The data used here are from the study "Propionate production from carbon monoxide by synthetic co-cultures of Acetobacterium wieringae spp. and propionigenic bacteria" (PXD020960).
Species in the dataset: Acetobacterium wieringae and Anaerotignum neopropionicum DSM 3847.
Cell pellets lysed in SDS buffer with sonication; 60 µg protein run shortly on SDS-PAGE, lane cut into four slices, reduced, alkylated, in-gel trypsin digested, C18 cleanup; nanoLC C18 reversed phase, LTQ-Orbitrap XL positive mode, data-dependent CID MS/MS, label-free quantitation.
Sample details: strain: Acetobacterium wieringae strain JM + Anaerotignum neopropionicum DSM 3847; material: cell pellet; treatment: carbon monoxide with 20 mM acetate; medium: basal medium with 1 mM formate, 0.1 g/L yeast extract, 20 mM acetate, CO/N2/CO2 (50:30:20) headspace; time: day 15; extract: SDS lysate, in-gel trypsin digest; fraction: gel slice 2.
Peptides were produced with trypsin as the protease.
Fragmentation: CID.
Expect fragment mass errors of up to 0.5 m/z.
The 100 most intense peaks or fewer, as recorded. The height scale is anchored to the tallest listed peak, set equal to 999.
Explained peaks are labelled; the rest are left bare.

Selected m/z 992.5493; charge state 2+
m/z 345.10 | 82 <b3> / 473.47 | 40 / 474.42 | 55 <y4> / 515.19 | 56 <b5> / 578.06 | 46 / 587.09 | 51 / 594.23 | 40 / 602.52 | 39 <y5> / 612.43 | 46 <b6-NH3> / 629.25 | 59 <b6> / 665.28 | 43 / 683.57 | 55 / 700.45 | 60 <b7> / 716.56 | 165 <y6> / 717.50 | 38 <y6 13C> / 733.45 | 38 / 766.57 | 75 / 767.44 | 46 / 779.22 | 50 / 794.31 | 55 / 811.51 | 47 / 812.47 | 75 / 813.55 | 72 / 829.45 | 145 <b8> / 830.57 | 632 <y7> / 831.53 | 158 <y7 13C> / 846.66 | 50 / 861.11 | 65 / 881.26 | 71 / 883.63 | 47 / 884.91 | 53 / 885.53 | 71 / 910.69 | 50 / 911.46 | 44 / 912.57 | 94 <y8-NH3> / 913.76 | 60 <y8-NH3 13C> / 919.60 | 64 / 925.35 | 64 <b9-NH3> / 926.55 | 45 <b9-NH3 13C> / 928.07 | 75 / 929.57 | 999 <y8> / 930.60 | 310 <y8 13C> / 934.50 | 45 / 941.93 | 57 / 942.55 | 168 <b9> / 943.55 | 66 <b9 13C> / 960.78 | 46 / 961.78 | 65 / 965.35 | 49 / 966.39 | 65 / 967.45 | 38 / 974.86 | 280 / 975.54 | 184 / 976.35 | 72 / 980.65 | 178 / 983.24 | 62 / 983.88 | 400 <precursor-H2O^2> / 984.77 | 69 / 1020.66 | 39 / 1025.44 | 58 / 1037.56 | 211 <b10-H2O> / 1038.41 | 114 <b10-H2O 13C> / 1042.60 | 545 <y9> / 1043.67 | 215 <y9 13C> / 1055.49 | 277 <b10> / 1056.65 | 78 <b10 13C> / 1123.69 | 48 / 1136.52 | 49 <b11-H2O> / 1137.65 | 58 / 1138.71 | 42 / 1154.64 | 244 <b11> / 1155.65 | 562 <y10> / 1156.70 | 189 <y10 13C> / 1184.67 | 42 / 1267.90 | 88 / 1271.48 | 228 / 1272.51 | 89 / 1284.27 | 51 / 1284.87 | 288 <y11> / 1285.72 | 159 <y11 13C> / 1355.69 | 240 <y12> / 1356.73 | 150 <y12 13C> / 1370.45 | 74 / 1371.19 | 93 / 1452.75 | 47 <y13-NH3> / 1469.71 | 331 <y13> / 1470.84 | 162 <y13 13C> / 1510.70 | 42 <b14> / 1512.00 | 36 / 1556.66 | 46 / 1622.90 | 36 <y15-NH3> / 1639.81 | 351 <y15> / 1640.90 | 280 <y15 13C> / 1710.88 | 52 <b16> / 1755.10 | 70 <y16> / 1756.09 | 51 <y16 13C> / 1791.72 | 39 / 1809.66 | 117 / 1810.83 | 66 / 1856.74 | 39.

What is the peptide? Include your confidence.
KTDGLNAELIVNNQSIVR
Match probability: 99%

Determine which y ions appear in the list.
y4, y5, y6, y7, y8, y9, y10, y11, y12, y13, y15 and y16.

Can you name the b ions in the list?
b3, b5, b6, b7, b8, b9, b10, b11, b14 and b16.

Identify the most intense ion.
The peak at m/z 929.57 is assigned to y8, which represents the last 8 residues (VNNQSIVR), charge 1+.